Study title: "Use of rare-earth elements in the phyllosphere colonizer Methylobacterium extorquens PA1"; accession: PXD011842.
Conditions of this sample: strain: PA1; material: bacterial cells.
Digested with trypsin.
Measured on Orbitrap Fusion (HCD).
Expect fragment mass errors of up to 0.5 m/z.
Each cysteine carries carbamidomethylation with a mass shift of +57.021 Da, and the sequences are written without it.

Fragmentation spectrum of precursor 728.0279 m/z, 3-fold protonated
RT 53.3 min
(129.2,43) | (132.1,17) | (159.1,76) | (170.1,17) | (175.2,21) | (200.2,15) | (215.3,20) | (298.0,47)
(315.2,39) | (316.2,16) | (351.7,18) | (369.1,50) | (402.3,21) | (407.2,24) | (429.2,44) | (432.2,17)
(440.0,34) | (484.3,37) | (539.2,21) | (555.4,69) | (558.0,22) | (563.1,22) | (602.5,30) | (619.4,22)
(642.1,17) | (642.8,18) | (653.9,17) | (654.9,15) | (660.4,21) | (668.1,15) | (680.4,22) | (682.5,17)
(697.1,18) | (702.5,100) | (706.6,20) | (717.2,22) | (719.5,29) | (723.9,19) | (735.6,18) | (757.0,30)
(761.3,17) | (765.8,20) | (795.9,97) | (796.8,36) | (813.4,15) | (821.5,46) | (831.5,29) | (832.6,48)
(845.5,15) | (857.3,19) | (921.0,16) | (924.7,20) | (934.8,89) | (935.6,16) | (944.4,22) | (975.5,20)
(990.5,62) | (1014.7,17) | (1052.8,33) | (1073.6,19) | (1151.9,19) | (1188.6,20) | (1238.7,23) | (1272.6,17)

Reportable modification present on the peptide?
No, none.

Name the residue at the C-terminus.
That is arginine (R).

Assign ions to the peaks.
175.2	y1 +R
369.1	y3 +GH
484.3	y4 +D
555.4	y5 +A
702.5	y6 +F
351.7	y6++
831.5	y7 +E
944.4	y8 +I
1073.6	y9 +E
1188.6	y10 +D
757.0	y13++ +PQV
934.8	y16++ +NIK
315.2	b2 +WQ
429.2	b3 +N
215.3	b3++
1238.7	b10
813.4	y7-H2O
159.1	immonium W

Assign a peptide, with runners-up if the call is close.
WQNIKPQVDEIEFADGHR
Match confidence: 99%

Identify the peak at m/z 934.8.
The annotation at m/z 934.8 is y16++, which stands for the last 16 residues (NIKPQVDEIEFADGHR), charge 2+.

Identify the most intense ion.
You are looking at y6 at m/z 702.5, which corresponds to the last 6 residues (FADGHR), charge 1+.

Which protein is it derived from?
Adenosylhomocysteinase (ahcY, A9VYP7), residues 354 to 371.

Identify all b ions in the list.
b2, b3 and b10.